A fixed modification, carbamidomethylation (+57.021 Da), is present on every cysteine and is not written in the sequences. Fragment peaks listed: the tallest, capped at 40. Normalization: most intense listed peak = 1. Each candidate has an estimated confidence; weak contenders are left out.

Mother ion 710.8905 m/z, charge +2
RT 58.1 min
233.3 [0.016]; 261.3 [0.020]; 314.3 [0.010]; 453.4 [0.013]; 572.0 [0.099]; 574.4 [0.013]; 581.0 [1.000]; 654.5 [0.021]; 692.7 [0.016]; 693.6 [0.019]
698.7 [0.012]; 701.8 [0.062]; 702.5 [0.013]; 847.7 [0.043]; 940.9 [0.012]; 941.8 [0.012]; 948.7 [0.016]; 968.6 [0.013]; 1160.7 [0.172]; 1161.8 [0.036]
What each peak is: 453.4 = y4, 847.7 = y8, 1160.7 = y11 +PDT, 581.0 = y11^2, 261.3 = b2 +LF, 574.4 = b5 +PDT, 572.0 = y11-H2O^2, 233.3 = a2, 701.8 = precursor-H2O^2, 1161.8 = y11+i
Top candidate: LFPDTPLALDANK[Label:13C(6)], 90%
Mods: a heavy SILAC label on K13
Molecular formula: C59[13C]6H103N15O20
Monoisotopic mass: 1419.7705 Da
Precursor mass error: -2.9 ppm
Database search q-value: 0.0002
Source protein: Interleukin enhancer-binding factor 3 (ILF3, Q12906)
Residues: 588-600
Species: Homo sapiens
Measured neutral mass: 1419.766 Da

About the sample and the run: The sample was sourced from Homo sapiens. Conditions of this sample: strain: HCT116; material: cells; treatment: anti-FLAG immunoprecipitation (iChIP of p16INK4A locus). Protease for the digest: trypsin. Recorded with CID fragmentation (instrument: LTQ Orbitrap Velos). Fragment masses are of low resolution, good to about 0.5 m/z.